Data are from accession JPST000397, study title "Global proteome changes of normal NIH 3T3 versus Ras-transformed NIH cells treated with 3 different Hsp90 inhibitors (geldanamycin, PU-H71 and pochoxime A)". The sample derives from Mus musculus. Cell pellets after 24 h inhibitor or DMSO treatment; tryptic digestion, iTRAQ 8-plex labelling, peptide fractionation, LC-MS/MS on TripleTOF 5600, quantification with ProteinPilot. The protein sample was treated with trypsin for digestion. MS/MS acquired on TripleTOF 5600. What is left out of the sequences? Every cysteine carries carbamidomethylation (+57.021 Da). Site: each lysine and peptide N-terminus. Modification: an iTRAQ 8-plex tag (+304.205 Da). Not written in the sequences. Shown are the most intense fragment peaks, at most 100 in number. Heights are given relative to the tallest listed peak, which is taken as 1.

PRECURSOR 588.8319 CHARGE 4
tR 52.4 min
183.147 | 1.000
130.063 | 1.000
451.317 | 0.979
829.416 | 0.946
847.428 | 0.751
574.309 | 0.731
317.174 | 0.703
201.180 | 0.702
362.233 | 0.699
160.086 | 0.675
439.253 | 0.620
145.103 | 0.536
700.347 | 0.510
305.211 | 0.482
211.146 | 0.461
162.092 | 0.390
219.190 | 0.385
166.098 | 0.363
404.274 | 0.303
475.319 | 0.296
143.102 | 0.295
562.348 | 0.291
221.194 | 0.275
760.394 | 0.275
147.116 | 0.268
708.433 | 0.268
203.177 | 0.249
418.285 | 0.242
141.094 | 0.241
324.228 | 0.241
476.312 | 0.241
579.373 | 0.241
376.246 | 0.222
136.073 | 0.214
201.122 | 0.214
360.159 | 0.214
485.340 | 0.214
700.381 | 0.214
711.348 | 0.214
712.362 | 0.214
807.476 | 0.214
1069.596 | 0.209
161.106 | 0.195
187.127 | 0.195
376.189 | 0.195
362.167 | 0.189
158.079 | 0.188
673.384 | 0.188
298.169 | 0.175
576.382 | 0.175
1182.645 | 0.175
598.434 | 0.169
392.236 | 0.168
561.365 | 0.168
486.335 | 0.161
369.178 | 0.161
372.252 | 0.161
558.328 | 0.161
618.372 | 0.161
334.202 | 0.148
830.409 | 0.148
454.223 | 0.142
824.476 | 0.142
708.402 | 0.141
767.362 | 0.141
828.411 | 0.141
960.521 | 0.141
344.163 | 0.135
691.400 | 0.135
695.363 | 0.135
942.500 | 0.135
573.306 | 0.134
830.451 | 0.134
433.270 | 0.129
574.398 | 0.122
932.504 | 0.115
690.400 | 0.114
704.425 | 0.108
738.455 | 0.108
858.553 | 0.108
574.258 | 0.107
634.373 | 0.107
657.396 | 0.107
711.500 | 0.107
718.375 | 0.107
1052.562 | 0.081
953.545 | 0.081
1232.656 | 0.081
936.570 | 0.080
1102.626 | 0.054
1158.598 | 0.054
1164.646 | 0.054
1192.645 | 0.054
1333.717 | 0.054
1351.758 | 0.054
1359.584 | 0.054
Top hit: GPDWSIPILDFVEQK
Confidence: 0.99
Competing matches: none found
Mods: only the fixed ones
Formula: C96[13C]14H170N24[15N]2O30
Monoisotopic mass: 2351.2987 Da
Precursor mass error: -0.1 ppm
Intensity explained: 33%
Neutral mass: 2351.298 Da
Residues whose order the peaks leave open: P2-D3, P7-I8, D10-F11
Ions assigned:
305.21 → tag ion
324.23 → internal IPI
362.17 → internal DFV
362.23 → b1
439.25 → internal PILD
451.32 → y1
561.37 → y2-H2O
562.35 → y2-NH3
574.31 → b3
579.37 → y2
690.40 → y3-H2O
691.40 → y3-NH3
708.43 → y3
760.39 → b4
807.48 → y4
829.42 → b5-H2O
847.43 → b5
942.50 → b6-H2O
960.52 → b6
1052.56 → y6-NH3
1069.60 → y6
1164.65 → y7-H2O
1182.65 → y7